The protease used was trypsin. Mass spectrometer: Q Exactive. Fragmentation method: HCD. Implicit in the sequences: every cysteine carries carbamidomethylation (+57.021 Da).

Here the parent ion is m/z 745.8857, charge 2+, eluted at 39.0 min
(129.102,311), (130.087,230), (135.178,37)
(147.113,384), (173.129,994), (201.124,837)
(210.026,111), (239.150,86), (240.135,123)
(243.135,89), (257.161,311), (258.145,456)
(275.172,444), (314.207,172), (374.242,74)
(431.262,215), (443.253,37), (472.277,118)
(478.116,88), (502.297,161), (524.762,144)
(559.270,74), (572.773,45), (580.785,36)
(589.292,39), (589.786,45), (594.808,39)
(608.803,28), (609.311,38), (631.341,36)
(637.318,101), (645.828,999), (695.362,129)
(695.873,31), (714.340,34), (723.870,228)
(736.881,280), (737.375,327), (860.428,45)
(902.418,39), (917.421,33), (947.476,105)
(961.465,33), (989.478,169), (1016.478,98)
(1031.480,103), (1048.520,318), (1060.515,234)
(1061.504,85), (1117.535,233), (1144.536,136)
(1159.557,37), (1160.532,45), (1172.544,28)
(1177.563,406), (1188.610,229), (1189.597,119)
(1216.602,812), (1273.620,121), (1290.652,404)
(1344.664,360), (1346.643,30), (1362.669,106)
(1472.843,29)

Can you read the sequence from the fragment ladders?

The neutral mass of the precursor (m/z 745.8857, 2+) is 1489.757 Da.

y series, reading in from the C-terminus, initial value water plus a proton (19.018):
y1 147.113: +128.095 = K
y2 275.172: +128.059 = Q
y3 374.242: +99.070 = V
y4 431.262: +57.020 = G
y5 502.297: +71.035 = A
y6 631.341: +129.044 = E
y8 947.476: +316.135 = a gap, perhaps C(+57.02) + R
y9 1048.520: +101.044 = T
y10 1177.563: +129.043 = E
y11 1290.652: +113.089 = L/I
Difference between MH+ and the last y ion: 200.11 = a gap, perhaps L/I + S, or T + V

b series (read from the N-terminus; start 1.007, a proton):
b2 201.124: +200.117 = a gap, perhaps L/I + S, or T + V
b3 314.207: +113.083 = L/I
b4 443.253: +129.046 = E
b? 860.428: +417.175 = a gap (residues unknown)
b? 989.478: +129.050 = E
b? 1060.515: +71.037 = A
b? 1117.535: +57.020 = G
b? 1216.602: +99.067 = V
b? 1344.664: +128.062 = Q
From the end of the b ladder to the whole peptide (MH+, less water): 128.09 = K

From these steps alone: [200.117]LET[316.135]EAGVQK. Mass does not tell L from I, so L stands for either.

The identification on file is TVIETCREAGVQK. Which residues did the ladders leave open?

200.117 Da is TV, whose residues add up to 200.116.
316.135 Da is C[Carbamidomethyl]R, whose residues add up to 316.132.
Peptide mass: 1489.756 Da (calculated).

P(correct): 99%
Fragment ions: 129.102: y1-H2O; 130.087: y1-NH3; 147.113: y1; 173.129: a2; 201.124: b2; 243.135: int(IE); 257.161: y2-H2O; 258.145: y2-NH3; 275.172: y2; 314.207: b3; 374.242: y3; 431.262: y4; 443.253: b4; 502.297: y5; 524.762: y9^2+; 559.270: b10^2+; 589.292: y10^2+; 608.803: b11^2+; 631.341: y6; 637.318: y11-NH3^2+; 645.828: y11^2+; 695.362: y12^2+; 736.881: precursor-H2O^2+; 737.375: precursor-NH3^2+; 860.428: b7; 947.476: y8; 989.478: b8; 1048.520: y9; 1060.515: b9; 1117.535: b10; 1159.557: y10-H2O; 1160.532: y10-NH3; 1177.563: y10; 1188.610: a11; 1216.602: b11; 1273.620: y11-NH3; 1290.652: y11; 1344.664: b12